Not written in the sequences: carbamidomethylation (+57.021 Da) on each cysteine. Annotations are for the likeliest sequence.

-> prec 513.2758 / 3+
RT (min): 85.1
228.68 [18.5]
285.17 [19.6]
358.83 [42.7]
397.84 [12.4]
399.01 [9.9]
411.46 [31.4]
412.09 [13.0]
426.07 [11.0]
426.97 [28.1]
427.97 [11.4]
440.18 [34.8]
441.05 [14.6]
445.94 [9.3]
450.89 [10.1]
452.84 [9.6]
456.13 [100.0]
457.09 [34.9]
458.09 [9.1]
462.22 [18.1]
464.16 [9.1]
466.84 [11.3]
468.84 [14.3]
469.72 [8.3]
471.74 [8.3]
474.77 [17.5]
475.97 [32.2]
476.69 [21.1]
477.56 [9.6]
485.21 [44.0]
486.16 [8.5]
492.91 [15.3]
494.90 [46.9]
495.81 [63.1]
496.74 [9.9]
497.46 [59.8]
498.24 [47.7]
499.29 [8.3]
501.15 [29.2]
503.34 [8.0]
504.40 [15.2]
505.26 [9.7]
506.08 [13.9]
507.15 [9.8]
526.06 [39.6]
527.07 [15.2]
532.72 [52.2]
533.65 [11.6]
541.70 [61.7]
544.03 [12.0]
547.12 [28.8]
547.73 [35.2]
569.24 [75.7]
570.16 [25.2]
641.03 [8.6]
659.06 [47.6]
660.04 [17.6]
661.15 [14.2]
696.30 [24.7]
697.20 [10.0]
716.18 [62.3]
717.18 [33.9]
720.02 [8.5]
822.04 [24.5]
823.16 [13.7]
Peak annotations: 456.13 = y4, 569.24 = y5, 285.17 = y5++, 716.18 = y6, 440.18 = y7++, 497.46 = y8++, 547.73 = y9++, 544.03 = b5, 659.06 = b6, 822.04 = b7, 411.46 = b7++, 485.21 = b8++, 541.70 = b9++, 426.97 = b4-H2O, 526.06 = b5-H2O, 475.97 = b8-H2O++, 532.72 = b9-H2O++, 358.83 = y6++ or y3, 427.97 = b4-H2O M+1, 457.09 = y4 M+1, 527.07 = b5-H2O M+1, 570.16 = y5 M+1, 660.04 = b6 M+1, 717.18 = y6 M+1, 823.16 = b7 M+1
Rank 1: ESDLVDYFIPLVK
Confidence: firm, 99%
PTMs: none | Elemental formula: C73H112N14O22 | Theoretical neutral mass: 1536.8076 Da | Precursor mass error: -1.3 ppm | Explained intensity: 60% | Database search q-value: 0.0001 | Stretches of unproven order: E1-L4, P10-K13

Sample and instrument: Protease: trypsin. Fragmented by CID. Fragments were measured at unit resolution, so match them within 0.5 m/z.